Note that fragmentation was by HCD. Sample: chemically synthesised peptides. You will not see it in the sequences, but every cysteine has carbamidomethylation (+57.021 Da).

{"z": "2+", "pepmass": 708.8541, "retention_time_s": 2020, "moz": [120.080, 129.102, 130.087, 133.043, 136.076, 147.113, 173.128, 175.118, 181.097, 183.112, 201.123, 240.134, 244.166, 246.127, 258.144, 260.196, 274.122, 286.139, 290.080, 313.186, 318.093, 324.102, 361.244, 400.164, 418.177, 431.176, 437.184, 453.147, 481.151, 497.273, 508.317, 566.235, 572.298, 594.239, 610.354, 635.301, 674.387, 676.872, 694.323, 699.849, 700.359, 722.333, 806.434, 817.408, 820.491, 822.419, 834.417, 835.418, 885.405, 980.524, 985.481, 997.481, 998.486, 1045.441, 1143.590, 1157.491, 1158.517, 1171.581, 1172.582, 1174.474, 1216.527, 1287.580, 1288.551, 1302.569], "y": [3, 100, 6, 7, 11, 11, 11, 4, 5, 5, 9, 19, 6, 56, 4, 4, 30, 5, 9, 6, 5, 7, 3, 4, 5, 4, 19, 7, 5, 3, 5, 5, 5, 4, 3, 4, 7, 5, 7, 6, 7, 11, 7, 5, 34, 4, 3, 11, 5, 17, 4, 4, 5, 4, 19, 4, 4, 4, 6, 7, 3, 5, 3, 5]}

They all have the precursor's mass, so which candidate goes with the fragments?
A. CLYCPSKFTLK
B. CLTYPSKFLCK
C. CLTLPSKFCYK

A, peptide CLYCPSKFTLK.

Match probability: 99%
Assigned peaks:
120.080 F immonium
129.102 y1-H2O
130.087 y1-NH3
133.043 a1
136.076 Y immonium
147.113 y1
246.127 a2
260.196 y2
274.122 b2
313.186 int(PSK)
361.244 y3
437.184 b3
508.317 y4
572.298 y9++
674.387 int(PSKFTL)
699.849 p-H2O++
820.491 y7
980.524 y8
1143.590 y9